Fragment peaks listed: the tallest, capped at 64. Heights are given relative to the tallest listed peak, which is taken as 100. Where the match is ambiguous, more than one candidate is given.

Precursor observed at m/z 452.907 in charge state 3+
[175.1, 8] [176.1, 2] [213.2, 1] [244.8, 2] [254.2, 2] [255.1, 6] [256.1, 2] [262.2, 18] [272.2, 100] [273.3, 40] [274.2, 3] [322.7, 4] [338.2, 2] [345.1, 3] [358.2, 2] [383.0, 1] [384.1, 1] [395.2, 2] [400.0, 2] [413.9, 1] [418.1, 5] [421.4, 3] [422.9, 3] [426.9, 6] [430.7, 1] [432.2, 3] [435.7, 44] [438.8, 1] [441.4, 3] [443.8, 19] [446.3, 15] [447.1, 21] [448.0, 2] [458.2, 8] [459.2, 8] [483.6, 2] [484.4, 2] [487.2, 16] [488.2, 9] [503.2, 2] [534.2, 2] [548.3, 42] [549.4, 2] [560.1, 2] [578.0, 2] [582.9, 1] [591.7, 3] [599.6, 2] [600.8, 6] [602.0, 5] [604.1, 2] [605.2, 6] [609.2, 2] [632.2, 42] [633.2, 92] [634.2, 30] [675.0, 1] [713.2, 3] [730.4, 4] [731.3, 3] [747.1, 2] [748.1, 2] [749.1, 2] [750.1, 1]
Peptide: (+229.16)-QEPERPESR, 98%
Mods: a TMT 6/10/11-plex tag on the N-terminus | Molecular formula: C53[13C]4H94N17[15N]O20 | Calculated monoisotopic mass: 1355.6996 Da | Share of listed intensity explained: 26% | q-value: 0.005 | From protein: 5'-AMP-activated protein kinase subunit gamma-2 (Prkag2, Q91WG5) | Organism: Mus musculus | Neutral mass: 1355.699 Da
Assigned peaks:
175.1 → y_1
262.2 → y_2
322.7 → y_5 2+
487.2 → b_2
548.3 → b_7 2+
591.7 → b_8 2+
459.2 → a_2
435.7 → y_7 2+ or b_5 2+
447.1 → parent-H2O 3+

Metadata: In terms of species, the sample is from Mus musculus. Digestion protease: trypsin. Frag. method: CID. Fragments were measured at unit resolution, so match them within 0.5 m/z.